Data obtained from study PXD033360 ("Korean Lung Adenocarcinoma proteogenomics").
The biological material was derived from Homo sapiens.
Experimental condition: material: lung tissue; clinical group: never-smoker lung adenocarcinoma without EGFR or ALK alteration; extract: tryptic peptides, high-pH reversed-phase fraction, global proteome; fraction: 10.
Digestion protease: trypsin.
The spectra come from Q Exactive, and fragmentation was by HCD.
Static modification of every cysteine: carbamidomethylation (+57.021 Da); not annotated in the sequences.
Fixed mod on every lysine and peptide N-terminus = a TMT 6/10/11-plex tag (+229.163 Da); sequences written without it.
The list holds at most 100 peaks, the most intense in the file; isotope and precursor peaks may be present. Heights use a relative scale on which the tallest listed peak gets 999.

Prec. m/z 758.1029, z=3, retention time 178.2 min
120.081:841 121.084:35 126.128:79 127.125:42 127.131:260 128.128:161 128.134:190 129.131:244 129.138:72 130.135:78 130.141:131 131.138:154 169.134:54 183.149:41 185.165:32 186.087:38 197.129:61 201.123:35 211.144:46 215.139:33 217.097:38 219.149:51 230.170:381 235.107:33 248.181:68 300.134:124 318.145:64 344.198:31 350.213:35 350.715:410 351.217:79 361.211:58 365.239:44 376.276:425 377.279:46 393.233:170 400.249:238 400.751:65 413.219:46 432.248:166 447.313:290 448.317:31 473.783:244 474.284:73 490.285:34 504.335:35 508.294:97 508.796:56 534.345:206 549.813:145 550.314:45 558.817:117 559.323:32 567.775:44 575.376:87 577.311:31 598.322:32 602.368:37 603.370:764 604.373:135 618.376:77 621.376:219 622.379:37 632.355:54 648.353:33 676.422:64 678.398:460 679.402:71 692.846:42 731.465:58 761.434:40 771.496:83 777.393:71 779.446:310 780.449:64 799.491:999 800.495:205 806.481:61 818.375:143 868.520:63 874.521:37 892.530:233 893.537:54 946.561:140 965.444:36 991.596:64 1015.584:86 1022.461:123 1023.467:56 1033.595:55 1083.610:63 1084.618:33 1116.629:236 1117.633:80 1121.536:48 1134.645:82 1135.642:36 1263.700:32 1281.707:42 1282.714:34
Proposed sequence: YPLPVFSTFVLTGSSAK [0.99]
Calculated monoisotopic mass: 2271.2921 Da | Error: -2.3 ppm | Explained intensity: 72% | Observed mass: 2271.287 Da | Order not shown by the fragments: P4-V5
Peak assignments: F immonium at 120.081; F immonium isotope at 121.084; reporter ion at 126.128; reporter ion at 127.125; reporter ion at 127.131; reporter ion at 128.128; reporter ion at 128.134; reporter ion at 129.131; reporter ion at 129.138; reporter ion at 130.135; reporter ion at 130.141; reporter ion at 131.138; int(PV-CO) at 169.134; int(PL-CO) at 183.149; int(PV) at 197.129; int(PL) at 211.144; int(LT) at 215.139; int(FS-H2O) at 217.097; whole tag at 230.170; int(FS) at 235.107; int(PVF) at 344.198; a1 at 365.239; y1 at 376.276; y1 isotope at 377.279; b1 at 393.233; y2 at 447.313; y2 isotope at 448.317; b2 at 490.285; y3 at 534.345; a3 at 575.376; b3 at 603.370; b3 isotope at 604.373; y4 at 621.376; y4 isotope at 622.379; y5 at 678.398; y5 isotope at 679.402; y6-H2O at 761.434; a5 at 771.496; y6 at 779.446; y6 isotope at 780.449; b5 at 799.491; b5 isotope at 800.495; y7-H2O at 874.521; y7 at 892.530; y7 isotope at 893.537; b6 at 946.561; y8 at 991.596; b7-H2O at 1015.584; b7 at 1033.595; b8-H2O at 1116.629; b8-H2O isotope at 1117.633; b8 at 1134.645; b8 isotope at 1135.642; b9-H2O at 1263.700; b9 at 1281.707; b9 isotope at 1282.714